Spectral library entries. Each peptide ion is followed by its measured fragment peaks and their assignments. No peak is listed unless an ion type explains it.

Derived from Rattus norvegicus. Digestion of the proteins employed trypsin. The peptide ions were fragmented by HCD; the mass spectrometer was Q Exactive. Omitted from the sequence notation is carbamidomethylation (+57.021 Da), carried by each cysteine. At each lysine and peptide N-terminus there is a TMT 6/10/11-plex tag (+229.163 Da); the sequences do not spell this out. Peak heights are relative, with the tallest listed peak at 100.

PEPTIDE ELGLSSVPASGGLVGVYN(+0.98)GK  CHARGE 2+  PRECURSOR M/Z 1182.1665
```
{"mz": 230.17, "int": 100} [intact tag],
{"mz": 359.21, "int": 30} [b1],
{"mz": 376.27, "int": 34} [y1],
{"mz": 433.30, "int": 72} [y2],
{"mz": 472.30, "int": 25} [b2],
{"mz": 529.32, "int": 41} [b3],
{"mz": 548.32, "int": 11} [y3],
{"mz": 614.41, "int": 25} [a4],
{"mz": 642.40, "int": 14} [b4],
{"mz": 729.43, "int": 43} [b5],
{"mz": 788.47, "int": 8} [a6],
{"mz": 798.46, "int": 28} [b6-18],
{"mz": 816.47, "int": 32} [b6],
{"mz": 867.47, "int": 9} [y6],
{"mz": 868.48, "int": 9} [y6+i],
{"mz": 897.52, "int": 14} [b7-18],
{"mz": 915.53, "int": 10} [b7],
{"mz": 1448.79, "int": 8} [y13],
{"mz": 1449.80, "int": 12} [y13+i]
```
Chance of being right: 0.99

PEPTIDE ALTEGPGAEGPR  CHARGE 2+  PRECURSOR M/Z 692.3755
```
{"mz": 112.09, "int": 9} [immonium R-17],
{"mz": 155.08, "int": 10} [int GP],
{"mz": 158.09, "int": 11} [y1-17],
{"mz": 175.12, "int": 27} [y1],
{"mz": 230.17, "int": 100} [intact tag],
{"mz": 255.14, "int": 36} [y2-17],
{"mz": 272.17, "int": 5} [y2],
{"mz": 273.21, "int": 36} [a1],
{"mz": 301.21, "int": 73} [b1],
{"mz": 312.17, "int": 28} [y3-17],
{"mz": 329.19, "int": 85} [y3],
{"mz": 355.16, "int": 5} [int PGAE],
{"mz": 386.30, "int": 17} [a2],
{"mz": 412.18, "int": 8} [int PGAEG],
{"mz": 414.29, "int": 37} [b2],
{"mz": 441.21, "int": 4} [y4-17],
{"mz": 458.24, "int": 4} [y4],
{"mz": 515.34, "int": 23} [b3],
{"mz": 616.39, "int": 7} [a4],
{"mz": 644.38, "int": 27} [b4],
{"mz": 683.34, "int": 4} [y7],
{"mz": 701.40, "int": 26} [b5],
{"mz": 740.37, "int": 41} [y8],
{"mz": 855.48, "int": 8} [b7],
{"mz": 869.41, "int": 9} [y9],
{"mz": 926.51, "int": 12} [b8],
{"mz": 970.46, "int": 16} [y10],
{"mz": 1055.55, "int": 10} [b9],
{"mz": 1083.54, "int": 8} [y11]
```
Chance of being right: 0.99